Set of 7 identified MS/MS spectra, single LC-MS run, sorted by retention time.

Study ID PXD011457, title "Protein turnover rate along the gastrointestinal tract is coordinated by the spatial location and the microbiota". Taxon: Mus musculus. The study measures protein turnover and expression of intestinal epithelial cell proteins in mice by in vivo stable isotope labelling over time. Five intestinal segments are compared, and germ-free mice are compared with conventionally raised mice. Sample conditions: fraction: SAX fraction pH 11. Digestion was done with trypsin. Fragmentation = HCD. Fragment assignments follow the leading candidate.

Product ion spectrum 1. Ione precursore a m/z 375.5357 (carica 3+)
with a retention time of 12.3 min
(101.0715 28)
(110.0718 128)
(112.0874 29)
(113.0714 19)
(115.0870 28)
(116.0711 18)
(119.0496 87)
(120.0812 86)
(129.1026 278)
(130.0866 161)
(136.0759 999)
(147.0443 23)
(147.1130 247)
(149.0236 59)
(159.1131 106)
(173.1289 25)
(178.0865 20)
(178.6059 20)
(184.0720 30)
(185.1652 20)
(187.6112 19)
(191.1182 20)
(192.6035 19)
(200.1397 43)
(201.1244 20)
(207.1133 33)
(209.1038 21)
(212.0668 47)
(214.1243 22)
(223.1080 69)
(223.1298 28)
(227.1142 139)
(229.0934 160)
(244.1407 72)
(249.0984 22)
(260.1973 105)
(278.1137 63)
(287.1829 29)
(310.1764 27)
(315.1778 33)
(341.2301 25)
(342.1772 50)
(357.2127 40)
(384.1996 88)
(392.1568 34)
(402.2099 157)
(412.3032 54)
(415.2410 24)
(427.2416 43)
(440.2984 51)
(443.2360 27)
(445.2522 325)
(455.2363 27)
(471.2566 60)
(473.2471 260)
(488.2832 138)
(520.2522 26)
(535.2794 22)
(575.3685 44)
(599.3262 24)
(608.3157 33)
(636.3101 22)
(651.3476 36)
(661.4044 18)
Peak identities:
y1 +K	147.11
y2 +L	260.20
y4 +NN	488.28
y5 +Y	651.35
b2 +SR	244.14
b3 +A	315.18
b4 +S	402.21
b5 +A	473.25
b6 +Y	636.31
y1-H2O	129.10
y1-NH3	130.09
y3-NH3	357.21
y4-NH3	471.26
b2-NH3	227.11
b4-H2O	384.20
b4-H2O^2+	192.60
b5-H2O	455.24
a3	287.18
a5	445.25
a6	608.32
NN internal	229.09
YN internal	278.11
NNL internal	342.18
YNN internal	392.16
imm(R-NH3)	112.09
imm(Y)	136.08
Putative IDs:
- SRASAYNNLK picked at isotope +1 99%
PTMs: none; Molecular formula: C47H78N16O16; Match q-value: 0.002; Protein match: V-type proton ATPase subunit C 1 (Atp6v1c1, Q9Z1G3); Residues: 138-147; Order taken from the database: S1-R2

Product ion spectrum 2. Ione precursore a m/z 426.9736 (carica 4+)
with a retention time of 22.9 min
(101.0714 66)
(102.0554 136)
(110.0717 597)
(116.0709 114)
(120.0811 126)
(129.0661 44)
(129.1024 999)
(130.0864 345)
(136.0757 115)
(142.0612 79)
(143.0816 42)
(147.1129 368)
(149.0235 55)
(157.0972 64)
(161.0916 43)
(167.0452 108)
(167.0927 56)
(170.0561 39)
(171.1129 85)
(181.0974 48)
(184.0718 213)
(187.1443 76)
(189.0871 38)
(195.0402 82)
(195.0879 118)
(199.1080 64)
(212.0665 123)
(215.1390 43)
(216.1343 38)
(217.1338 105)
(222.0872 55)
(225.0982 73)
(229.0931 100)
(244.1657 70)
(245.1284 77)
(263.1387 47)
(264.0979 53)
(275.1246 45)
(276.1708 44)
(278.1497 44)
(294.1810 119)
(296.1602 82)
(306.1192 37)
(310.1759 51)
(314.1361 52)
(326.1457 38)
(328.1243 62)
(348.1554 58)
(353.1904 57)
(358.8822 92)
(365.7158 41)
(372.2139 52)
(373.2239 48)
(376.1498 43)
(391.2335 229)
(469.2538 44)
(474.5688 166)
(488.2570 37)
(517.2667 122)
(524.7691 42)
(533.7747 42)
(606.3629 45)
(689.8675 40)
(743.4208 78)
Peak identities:
y1 +K	147.11
y2 +F	294.18
y3 +P	391.23
y5 +SK	606.36
y6 +H	743.42
y6^2+	372.21
y8^2+ +GH	469.25
y9^2+ +E	533.77
b2 +NN	229.09
b3 +P	326.15
y1-H2O	129.10
y1-NH3	130.09
y2-H2O	276.17
y3-H2O	373.22
y9-H2O^2+	524.77
b2-NH3	212.07
PPT-H2O internal	278.15
PPT internal	296.16
HSK internal	353.19
imm(E)	102.06
imm(H)	110.07
imm(F)	120.08
Putative IDs:
- NNPPTLEGHHSKPFK picked at isotope +2 99%
PTMs: none; Molecular formula: C76H115N23O22; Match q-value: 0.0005; Protein match: Serine/threonine-protein kinase 25 (Stk25, Q9Z2W1); Residues: 230-244; Order taken from the database: P4-L6, G8-H9, S11-K12

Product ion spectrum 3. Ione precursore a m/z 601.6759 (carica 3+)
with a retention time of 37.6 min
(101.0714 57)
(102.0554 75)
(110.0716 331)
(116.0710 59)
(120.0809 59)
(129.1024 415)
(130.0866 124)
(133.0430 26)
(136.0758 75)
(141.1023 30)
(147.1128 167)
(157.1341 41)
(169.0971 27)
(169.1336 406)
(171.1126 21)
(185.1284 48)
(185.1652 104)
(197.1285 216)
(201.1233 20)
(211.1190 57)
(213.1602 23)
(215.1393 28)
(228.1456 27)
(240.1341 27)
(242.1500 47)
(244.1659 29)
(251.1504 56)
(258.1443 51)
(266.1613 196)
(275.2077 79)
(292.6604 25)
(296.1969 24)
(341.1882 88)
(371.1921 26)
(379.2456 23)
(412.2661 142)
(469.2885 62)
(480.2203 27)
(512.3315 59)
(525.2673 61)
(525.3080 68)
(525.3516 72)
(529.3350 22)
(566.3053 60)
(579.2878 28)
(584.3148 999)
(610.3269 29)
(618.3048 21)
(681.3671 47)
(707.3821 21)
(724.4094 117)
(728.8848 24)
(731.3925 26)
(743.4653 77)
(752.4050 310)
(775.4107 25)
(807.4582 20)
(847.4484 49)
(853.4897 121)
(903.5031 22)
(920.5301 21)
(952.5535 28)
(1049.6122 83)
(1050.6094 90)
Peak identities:
y1 +K	147.11
y2 +K	275.21
y4 +IH	525.35
y7 +VND	853.49
y8 +V	952.55
y9 +P	1049.61
y9^2+	525.31
b2 +AR	228.15
b4 +LA	412.27
b5 +G	469.29
b6 +D	584.31
b6^2+	292.66
b7 +P	681.37
b7^2+	341.19
b8 +A	752.41
y1-H2O	129.10
y1-NH3	130.09
b2-NH3	211.12
b6-H2O	566.31
a8	724.41
PA-CO internal	141.10
LA-CO internal	157.13
PA internal	169.10
PV-CO internal	169.13
LA internal	185.13
PV internal	197.13
LAG internal	242.15
IH internal	251.15
HK internal	266.16
PVV internal	296.20
IHK internal	379.25
NDIH internal	480.22
PVVND internal	525.27
imm(H)	110.07
y9 13C	1050.61
Putative IDs:
- ARLAGDPAPVVNDIHKK picked at isotope +2 99%
PTMs: none; Molecular formula: C79H133N25O23; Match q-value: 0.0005; Order taken from the database: A1-R2, L3-A4, V11-D13, I14-H15

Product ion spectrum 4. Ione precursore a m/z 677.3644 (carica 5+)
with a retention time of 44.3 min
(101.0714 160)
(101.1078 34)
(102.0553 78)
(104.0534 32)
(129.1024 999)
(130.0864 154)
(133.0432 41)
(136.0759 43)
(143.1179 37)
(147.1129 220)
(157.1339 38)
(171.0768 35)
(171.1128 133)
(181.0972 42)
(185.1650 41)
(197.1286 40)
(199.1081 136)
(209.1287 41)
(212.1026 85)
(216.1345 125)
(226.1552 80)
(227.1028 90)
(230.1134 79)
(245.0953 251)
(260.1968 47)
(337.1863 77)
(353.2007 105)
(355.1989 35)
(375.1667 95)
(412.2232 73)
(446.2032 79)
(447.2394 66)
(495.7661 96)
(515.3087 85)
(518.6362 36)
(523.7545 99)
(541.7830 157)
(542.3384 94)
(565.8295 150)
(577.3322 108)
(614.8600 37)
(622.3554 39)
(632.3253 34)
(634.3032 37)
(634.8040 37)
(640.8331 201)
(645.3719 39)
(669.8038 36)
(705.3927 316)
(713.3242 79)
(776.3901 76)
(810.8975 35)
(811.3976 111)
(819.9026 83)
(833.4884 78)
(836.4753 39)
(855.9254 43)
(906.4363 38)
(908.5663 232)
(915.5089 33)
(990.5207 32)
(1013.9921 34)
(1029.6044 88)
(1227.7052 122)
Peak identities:
y1 +K	147.11
y2 +L	260.20
y6	705.39
y6^2+	353.20
y7 +K	833.49
y9 +PV	1029.60
y9^2+	515.31
y10^2+ +T	565.83
y11 +P	1227.71
y15^2+	836.48
y17^2+ +SA	915.51
b2 +KP	226.16
b3 +E	355.20
b10^2+	541.78
b12^2+ +PT	640.83
b15^2+ +PSS	776.39
b16^2+ +S	819.90
y1-H2O	129.10
y1-NH3	130.09
b2-NH3	209.13
b3-H2O	337.19
b12-NH3^2+	632.33
b16-H2O^2+	810.90
b16-NH3^2+	811.40
a1	101.11
PNY internal	375.17
PNYA internal	446.20
imm(Q)	101.07
imm(E)	102.06
imm(Y)	136.08
Putative IDs:
- KPETEAARAQPTPSSSATQSKPTPVKPNYALK picked at isotope +2 90%
PTMs: none; Molecular formula: C147H242N42O49; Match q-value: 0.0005; Protein match: WD repeat-containing protein 5 (Wdr5, P61965); Residues: 7-38; Order taken from the database: K1-P2, T4-Q10, P11-T12, P13-S15, T18-K21, P24-V25, P27-A30

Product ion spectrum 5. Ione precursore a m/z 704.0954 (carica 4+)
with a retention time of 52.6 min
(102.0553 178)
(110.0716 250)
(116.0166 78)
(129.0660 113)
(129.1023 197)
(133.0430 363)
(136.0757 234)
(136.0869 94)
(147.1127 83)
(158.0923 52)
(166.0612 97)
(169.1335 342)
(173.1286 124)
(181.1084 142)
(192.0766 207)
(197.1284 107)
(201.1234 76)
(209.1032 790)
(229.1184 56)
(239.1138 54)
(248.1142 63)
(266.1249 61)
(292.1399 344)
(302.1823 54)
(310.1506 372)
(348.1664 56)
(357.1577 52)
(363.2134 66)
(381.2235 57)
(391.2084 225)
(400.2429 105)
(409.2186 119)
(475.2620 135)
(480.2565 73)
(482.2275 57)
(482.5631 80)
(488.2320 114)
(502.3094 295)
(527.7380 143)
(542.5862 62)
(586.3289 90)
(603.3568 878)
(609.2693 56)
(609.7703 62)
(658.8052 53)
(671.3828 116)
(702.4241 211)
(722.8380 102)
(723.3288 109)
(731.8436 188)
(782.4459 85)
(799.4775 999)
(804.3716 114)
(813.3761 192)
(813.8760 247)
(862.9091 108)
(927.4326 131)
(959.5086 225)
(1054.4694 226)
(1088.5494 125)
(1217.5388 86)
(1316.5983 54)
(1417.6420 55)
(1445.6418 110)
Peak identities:
y1 +K	147.11
y5	502.31
y6 +T	603.36
y6^2+	302.18
y7 +V	702.42
y8 +P	799.48
y8^2+	400.24
y9 +C(cam)	959.51
y9^2+	480.26
y10 +E	1088.55
b2 +AH	209.10
b3 +T	310.15
b4 +V	409.22
b13^2+	731.84
b13^3+	488.23
b14^2+ +Y	813.38
b14^3+	542.59
b15^2+ +V	862.91
b16^2+ +E	927.43
y1-H2O	129.10
y2-NH3	201.12
y6-NH3	586.33
y8-NH3	782.45
b3-H2O	292.14
b4-H2O	391.21
b13-NH3	1445.64
b13-H2O^2+	722.84
b13-NH3^2+	723.33
b14-H2O^2+	804.37
a2	181.11
a4	381.22
GA internal	129.07
VP-CO internal	169.13
VP internal	197.13
VE internal	229.12
HT internal	239.11
HQ internal	266.12
C(cam)PV internal	357.16
imm(E)	102.06
imm(H)	110.07
imm(C(cam))	133.04
imm(Y)	136.08
b14^2+ 13C	813.88
Putative IDs:
- AHTVPAHQDRAYDYVEC(cam)PVTGARAK picked at isotope +1 99%
PTMs: carbamidomethylation on C17; Molecular formula: C121H186N38O38S; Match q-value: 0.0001; Protein match: Holocytochrome c-type synthase (Hccs, P53702); Residues: 54-78; Order taken from the database: A1-H2, P5-D13, G21-A24

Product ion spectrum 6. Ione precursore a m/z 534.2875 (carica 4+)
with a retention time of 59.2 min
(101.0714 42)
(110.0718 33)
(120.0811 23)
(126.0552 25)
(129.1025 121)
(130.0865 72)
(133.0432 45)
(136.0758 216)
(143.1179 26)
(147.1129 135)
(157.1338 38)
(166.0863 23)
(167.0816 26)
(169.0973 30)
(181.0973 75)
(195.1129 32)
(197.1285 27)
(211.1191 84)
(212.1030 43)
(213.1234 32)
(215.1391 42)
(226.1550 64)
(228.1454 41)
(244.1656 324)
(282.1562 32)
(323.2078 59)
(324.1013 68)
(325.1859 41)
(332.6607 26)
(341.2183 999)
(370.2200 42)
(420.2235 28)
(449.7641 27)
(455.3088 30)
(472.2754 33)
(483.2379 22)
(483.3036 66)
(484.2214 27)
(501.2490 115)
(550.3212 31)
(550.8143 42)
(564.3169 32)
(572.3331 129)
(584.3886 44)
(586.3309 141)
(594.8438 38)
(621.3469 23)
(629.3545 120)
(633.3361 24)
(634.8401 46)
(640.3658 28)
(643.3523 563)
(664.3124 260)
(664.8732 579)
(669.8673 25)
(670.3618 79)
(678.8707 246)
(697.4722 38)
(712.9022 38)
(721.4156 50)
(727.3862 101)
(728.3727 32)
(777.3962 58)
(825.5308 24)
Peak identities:
y1 +K	147.11
y2 +P	244.17
y3 +P	341.22
y4 +C(cam)	501.25
y5 +Y	664.31
y5^2+	332.66
y6 +I	777.40
b2 +AR	228.15
b4 +AA	370.22
b5 +L	483.30
b9^2+	449.76
b11^2+ +TT	550.81
b12^2+ +A	586.33
b13^2+ +N	643.35
b14^2+ +A	678.87
y1-H2O	129.10
y1-NH3	130.09
y2-H2O	226.16
y3-H2O	323.21
y4-H2O	483.24
y4-NH3	484.22
b2-NH3	211.12
b3-NH3	282.16
b13-NH3^2+	634.84
b14-H2O^2+	669.87
b14-NH3^2+	670.36
a5	455.31
PP internal	195.11
LT-H2O internal	197.13
LT internal	215.14
YC(cam) internal	324.10
imm(C(cam))	133.04
imm(Y)	136.08
Putative IDs:
- ARAALTSARTTANAIYC(cam)PPK picked at isotope +1 99%
PTMs: carbamidomethylation on C17; Molecular formula: C91H153N29O28S; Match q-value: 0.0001; Protein match: 26S proteasome non-ATPase regulatory subunit 11 (Psmd11, Q8BG32); Residues: 186-205; Order taken from the database: A1-R2, T6-R9

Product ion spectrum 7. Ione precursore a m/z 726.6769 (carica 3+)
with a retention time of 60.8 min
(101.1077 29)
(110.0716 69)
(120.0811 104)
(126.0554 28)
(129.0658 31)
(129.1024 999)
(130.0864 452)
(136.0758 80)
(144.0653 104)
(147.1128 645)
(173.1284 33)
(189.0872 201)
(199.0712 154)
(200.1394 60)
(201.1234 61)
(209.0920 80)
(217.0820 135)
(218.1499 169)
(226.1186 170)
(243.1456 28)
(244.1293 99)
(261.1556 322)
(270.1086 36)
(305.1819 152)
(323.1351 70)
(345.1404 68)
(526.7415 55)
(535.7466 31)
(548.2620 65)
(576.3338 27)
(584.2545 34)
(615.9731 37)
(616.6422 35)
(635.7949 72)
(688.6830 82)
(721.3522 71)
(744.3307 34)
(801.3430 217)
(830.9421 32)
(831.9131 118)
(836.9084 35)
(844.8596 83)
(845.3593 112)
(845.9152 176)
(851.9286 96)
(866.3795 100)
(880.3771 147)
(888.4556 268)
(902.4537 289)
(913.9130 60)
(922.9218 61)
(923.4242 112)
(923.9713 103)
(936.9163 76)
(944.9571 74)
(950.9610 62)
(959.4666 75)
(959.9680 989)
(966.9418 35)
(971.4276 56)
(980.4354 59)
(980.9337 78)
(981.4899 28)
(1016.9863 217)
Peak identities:
y1 +K	147.11
y2 +A	218.15
y3 +S	305.18
y6 +SAL	576.33
y17^3+	615.97
b2 +DT	217.08
b9^2+	526.74
b10^2+ +D	584.25
b14^2+	801.34
b15^2+ +S	844.86
b16^2+ +A	880.38
b17^2+ +L	936.92
b18^2+ +S	980.44
y1-H2O	129.10
y1-NH3	130.09
y2-H2O	200.14
y2-NH3	201.12
b2-H2O	199.07
b18-H2O^2+	971.43
a2	189.09
imm(K)	101.11
imm(F)	120.08
imm(Y)	136.08
b15^2+ 13C	845.36
b18^2+ 13C	980.93
Putative IDs:
- DTDSSYARRDAFTDSALSAK picked at isotope +1 90%
PTMs: none; Molecular formula: C90H141N27O36; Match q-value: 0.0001; Protein match: Ataxin-2 (Atxn2, O70305); Residues: 312-331; Order taken from the database: D1-T2, S4-R9, A11-D14